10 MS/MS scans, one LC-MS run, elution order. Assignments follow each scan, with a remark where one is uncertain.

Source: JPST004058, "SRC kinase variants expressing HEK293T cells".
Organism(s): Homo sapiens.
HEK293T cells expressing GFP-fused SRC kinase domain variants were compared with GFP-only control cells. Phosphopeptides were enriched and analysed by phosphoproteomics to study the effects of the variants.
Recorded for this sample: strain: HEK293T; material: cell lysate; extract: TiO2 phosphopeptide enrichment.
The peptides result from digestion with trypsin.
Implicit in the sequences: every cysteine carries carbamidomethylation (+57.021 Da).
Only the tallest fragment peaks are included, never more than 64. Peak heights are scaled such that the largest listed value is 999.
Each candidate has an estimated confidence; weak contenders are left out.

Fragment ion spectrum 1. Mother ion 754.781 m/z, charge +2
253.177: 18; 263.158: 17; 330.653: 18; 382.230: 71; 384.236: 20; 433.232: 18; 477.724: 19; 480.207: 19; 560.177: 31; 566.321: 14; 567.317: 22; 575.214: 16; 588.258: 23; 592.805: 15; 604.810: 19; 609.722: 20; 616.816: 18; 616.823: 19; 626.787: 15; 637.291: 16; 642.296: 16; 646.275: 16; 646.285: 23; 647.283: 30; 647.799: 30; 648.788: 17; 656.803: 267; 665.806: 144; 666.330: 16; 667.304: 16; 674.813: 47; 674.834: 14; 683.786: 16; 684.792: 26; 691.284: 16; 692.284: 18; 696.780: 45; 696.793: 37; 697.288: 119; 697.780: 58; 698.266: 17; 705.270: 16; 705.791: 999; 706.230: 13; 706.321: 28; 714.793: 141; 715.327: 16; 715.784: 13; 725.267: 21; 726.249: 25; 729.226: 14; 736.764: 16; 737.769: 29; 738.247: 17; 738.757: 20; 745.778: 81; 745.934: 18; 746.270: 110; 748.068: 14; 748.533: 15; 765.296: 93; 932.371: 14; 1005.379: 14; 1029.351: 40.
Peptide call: RRS[Phospho]PS[Phospho]PYY[Phospho]SR
Posterior probability: 0.35
Close rivals: RRS[Phospho]PS[Phospho]PY[Phospho]YSR - 0.20
These differ only in where the modification sits.
Matched peaks (top candidate):
765.296 → y5
1029.351 → y7
480.207 → b3
382.230 → b3-H3PO4
646.285 → b5-H3PO4
726.249 → b5-H2O
575.214 → b8-H3PO4++
705.791 → precursor-H3PO4++
745.778 → precursor-H2O++
746.270 → precursor-NH3++

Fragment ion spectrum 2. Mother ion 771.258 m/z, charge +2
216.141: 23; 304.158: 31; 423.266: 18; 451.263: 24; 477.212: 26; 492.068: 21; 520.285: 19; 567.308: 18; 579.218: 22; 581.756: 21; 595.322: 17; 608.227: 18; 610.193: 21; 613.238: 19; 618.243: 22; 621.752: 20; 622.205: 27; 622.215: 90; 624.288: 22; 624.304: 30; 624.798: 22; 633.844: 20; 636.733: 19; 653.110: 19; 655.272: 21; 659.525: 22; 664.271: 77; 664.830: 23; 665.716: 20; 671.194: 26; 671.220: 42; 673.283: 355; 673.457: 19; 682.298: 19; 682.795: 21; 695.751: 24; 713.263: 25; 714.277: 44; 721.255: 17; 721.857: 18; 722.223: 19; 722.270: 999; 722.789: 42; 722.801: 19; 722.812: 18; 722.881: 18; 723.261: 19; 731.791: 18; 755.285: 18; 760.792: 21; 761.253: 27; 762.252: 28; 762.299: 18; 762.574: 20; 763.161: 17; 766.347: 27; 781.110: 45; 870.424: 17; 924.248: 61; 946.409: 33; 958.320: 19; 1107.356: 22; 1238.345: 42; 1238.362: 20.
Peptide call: ISHLS[Phospho]GS[Phospho]GS[Phospho]GDER
Posterior probability: 0.50
Matched peaks:
304.158 → y2
924.248 → y8
671.194 → y11++
451.263 → b4
1238.345 → b11
622.205 → y11-H3PO4++
665.716 → y12-H3PO4++
520.285 → b5-H3PO4
423.266 → a4
722.270 → precursor-H3PO4++
762.252 → precursor-H2O++

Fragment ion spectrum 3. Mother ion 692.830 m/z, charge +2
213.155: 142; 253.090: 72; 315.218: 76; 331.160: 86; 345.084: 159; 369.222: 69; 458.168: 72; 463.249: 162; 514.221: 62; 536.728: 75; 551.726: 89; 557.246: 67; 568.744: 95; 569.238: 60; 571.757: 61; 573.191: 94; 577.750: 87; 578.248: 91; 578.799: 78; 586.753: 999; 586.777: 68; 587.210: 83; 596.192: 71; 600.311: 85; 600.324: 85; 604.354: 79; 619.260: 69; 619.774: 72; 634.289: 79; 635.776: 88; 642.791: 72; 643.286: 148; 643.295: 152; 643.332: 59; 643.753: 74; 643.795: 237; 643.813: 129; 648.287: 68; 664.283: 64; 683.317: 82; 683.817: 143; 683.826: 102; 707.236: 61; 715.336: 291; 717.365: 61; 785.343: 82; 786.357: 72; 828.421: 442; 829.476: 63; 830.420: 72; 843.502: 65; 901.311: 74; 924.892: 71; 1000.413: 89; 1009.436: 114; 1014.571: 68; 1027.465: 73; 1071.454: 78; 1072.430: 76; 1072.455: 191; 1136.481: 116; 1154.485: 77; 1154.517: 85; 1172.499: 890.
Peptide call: VITY[Phospho]LDHSTQK
Posterior probability: 0.99
Mods: phosphorylation on Y4
Species: Homo sapiens
Matched peaks:
463.249 → y4
600.311 → y5
715.336 → y6
828.421 → y7
1071.454 → y8
1172.499 → y9
586.753 → y9++
643.295 → y10++
557.246 → b4
785.343 → b6
1009.436 → b8
619.774 → b10++
1154.485 → y9-H2O
577.750 → y9-H2O++
578.248 → y9-NH3++
634.289 → y10-H2O++
683.826 → precursor-H2O++
345.084 → int. TY[Phospho]
458.168 → int. ITY[Phospho]
643.795 → y10++ 13C

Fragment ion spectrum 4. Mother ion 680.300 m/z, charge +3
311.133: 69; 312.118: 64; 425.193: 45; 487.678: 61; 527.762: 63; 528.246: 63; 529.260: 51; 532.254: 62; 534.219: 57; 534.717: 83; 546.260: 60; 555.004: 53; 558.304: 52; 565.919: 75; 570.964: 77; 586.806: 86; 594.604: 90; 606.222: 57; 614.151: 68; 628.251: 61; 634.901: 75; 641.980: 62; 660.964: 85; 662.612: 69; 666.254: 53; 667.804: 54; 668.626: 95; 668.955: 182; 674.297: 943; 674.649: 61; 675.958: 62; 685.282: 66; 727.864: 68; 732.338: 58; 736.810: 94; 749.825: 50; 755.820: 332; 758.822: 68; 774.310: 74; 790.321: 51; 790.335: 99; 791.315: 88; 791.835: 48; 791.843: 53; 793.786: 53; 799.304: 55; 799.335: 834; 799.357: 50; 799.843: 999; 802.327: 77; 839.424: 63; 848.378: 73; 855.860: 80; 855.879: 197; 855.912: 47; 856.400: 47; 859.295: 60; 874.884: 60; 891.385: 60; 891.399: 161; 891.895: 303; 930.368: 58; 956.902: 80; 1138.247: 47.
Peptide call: QEALSGSLADHEY[Phospho]TARPN
Posterior probability: 0.90
Mods: phosphorylation on Y13
Species: Homo sapiens
Peptide ends: one end was not made by the enzyme
Matched peaks:
558.304 → y5
930.368 → y7
534.219 → y8++
755.820 → y13++
799.335 → y14++
855.879 → y15++
891.399 → y16++
594.604 → y16+++
529.260 → b5
791.835 → b14++
790.335 → y14-H2O++
311.133 → b3-H2O
312.118 → b3-NH3
839.424 → b9-H2O
546.260 → b11-H2O++
674.297 → precursor-H2O+++
799.843 → y14++ 13C
891.895 → y16++ 13C

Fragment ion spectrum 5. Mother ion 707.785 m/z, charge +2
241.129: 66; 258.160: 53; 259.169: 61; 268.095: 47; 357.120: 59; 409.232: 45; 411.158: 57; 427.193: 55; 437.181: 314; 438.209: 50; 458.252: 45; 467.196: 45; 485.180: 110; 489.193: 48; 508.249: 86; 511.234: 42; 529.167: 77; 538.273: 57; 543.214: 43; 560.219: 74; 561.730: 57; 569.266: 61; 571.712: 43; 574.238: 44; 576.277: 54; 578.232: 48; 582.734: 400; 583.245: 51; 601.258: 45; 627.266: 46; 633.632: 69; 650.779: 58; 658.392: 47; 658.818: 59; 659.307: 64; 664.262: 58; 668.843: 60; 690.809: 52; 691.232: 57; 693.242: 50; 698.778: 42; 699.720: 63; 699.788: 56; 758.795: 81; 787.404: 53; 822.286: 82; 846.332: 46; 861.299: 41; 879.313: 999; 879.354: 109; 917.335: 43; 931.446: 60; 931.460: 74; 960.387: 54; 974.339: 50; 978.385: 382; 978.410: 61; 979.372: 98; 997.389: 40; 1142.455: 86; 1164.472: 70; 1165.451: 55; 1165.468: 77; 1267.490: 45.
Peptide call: SYWVGEDSTY[Phospho]K
Posterior probability: 0.99
Mods: phosphorylation on Y10
Species: Homo sapiens
Peptide ends: one end was not made by the enzyme
Matched peaks:
578.232 → y4
693.242 → y5
822.286 → y6
879.313 → y7
978.385 → y8
1164.472 → y9
582.734 → y9++
664.262 → y10++
437.181 → b3
560.219 → y4-H2O
861.299 → y7-H2O
960.387 → y8-H2O
698.778 → precursor-H2O++
1165.468 → y9 13C

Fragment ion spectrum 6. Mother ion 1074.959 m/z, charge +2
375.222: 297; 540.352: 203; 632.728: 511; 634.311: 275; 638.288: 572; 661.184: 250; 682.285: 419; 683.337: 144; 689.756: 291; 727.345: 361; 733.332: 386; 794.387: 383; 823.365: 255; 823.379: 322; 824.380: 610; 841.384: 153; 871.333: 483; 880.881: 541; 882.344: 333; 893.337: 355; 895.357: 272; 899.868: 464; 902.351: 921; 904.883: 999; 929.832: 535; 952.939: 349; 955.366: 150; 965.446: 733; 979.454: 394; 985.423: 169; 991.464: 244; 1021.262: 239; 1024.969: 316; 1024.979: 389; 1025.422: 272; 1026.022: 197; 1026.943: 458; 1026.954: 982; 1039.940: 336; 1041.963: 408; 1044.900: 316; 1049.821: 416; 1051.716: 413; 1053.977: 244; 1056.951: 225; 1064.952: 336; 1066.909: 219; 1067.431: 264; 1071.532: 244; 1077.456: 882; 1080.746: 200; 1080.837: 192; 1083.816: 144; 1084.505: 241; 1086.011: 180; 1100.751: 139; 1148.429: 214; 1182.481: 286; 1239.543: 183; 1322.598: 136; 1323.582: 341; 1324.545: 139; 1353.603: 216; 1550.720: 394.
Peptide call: AM[Oxidation]TLS[Phospho]PQEEVAAGQMASSSR isolated at M+2
Posterior probability: 0.55
Matched peaks:
638.288 → y6
823.379 → y8
965.446 → y10
1322.598 → y13
1182.481 → b10
1324.545 → b12
727.345 → b7-H3PO4
985.423 → b9-H3PO4
1084.505 → b10-H3PO4
1024.969 → precursor-H3PO4++
1041.963 → precursor-CH4SO++
1064.952 → precursor-H2O++
824.380 → y8 13C

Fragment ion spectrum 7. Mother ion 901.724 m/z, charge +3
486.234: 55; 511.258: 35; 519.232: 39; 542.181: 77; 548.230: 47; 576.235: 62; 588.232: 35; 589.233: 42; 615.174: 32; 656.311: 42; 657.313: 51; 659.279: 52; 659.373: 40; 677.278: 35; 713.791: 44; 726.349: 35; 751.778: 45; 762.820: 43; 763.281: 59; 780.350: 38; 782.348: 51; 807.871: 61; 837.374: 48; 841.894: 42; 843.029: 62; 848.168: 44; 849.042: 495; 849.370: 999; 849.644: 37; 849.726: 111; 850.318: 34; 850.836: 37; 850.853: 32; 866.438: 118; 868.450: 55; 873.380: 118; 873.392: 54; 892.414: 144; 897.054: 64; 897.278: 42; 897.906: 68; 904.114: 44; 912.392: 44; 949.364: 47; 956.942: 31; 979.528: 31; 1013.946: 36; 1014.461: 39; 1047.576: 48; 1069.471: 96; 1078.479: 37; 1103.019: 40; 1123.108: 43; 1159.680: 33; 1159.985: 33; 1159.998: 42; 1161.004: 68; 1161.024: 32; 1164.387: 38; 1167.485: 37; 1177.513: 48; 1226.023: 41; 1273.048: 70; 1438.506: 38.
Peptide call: SAPEYEDETMTVY[Phospho]QIPIHSEQR
Posterior probability: 0.80
Matched peaks:
656.311 → y5
866.438 → y7
979.528 → y8
1013.946 → y16++
1078.479 → y17++
1159.998 → y18++
1273.048 → y20++
548.230 → b5
677.278 → b6
1069.471 → y17-H2O++
659.279 → b6-H2O

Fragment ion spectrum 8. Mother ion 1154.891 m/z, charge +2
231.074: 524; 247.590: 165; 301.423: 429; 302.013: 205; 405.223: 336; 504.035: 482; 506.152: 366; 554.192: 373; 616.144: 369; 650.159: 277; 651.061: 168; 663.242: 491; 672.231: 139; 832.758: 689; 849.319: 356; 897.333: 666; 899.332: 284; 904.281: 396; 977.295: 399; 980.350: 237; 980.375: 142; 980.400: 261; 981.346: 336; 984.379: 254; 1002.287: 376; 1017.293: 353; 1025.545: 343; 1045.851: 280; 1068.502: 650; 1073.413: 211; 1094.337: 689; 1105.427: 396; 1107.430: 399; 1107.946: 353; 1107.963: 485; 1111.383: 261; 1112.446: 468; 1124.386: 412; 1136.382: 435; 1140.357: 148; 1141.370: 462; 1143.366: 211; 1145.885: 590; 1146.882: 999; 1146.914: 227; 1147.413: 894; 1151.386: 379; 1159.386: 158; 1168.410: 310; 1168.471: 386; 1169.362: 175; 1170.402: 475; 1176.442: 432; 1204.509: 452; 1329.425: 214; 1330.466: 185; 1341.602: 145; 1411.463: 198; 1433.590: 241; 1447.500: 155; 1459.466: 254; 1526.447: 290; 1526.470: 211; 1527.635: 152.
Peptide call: SMGYDDLDY[Phospho]GMMSDY[Phospho]GTAR isolated at M+1
Posterior probability: 0.65
Matched peaks:
849.319 → y7
980.350 → y8
1111.383 → y9
1168.410 → y10
1411.463 → y11
1526.470 → y12
554.192 → b5
897.333 → b8
1140.357 → b9
1459.466 → b12
1151.386 → y10-NH3
1145.885 → precursor-NH3++
981.346 → y8 13C

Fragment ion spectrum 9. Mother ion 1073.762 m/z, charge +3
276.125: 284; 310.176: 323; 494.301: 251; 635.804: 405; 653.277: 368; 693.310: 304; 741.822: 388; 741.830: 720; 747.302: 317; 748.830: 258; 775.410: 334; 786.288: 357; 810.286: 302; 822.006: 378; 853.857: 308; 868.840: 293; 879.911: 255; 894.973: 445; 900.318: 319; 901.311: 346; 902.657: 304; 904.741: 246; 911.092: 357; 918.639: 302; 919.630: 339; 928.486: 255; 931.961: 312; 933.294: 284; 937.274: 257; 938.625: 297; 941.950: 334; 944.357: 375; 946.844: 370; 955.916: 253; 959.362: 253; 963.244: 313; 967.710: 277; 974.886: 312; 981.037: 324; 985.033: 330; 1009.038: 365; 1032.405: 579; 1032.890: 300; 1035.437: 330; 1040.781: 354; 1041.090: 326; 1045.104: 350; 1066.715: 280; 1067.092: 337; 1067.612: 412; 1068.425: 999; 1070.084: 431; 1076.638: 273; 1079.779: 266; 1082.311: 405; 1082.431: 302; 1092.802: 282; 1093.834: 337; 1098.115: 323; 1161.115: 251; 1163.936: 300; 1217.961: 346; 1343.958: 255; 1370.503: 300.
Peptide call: S[Phospho]RSHSDNDRPNCSWNTQYSSAYYTSR
Posterior probability: 0.25
Matched peaks: nothing assigned

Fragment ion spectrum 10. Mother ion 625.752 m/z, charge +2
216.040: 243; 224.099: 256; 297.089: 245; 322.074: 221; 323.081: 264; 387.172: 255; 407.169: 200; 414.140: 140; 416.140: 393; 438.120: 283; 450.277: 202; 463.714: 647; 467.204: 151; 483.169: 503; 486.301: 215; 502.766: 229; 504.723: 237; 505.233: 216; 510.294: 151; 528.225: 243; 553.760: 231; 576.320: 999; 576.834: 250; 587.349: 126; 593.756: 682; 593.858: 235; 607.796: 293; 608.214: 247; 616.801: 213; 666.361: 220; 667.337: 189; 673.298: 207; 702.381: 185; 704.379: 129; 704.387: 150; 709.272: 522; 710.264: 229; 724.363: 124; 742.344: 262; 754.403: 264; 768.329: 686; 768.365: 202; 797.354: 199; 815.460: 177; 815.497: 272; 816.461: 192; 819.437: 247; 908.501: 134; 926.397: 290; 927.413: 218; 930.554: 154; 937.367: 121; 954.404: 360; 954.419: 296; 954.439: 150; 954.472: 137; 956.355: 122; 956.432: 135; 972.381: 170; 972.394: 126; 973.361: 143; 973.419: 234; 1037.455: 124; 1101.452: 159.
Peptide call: Y[Phospho]GIKPEWM[Oxidation]M
Posterior probability: 0.90
Close rivals: Y[Phospho]GIKPEWMM[Oxidation] - 0.05
These differ only in where the modification sits.
Mods: phosphorylation on Y1 and oxidation on M8
Peptide ends: one end was not made by the enzyme
Matched peaks (top candidate):
297.089 → y2
483.169 → y3
709.272 → y5
414.140 → b3
768.329 → b6
954.419 → b7
1101.452 → b8
937.367 → b7-NH3
216.040 → a1
593.756 → precursor-CH4SO++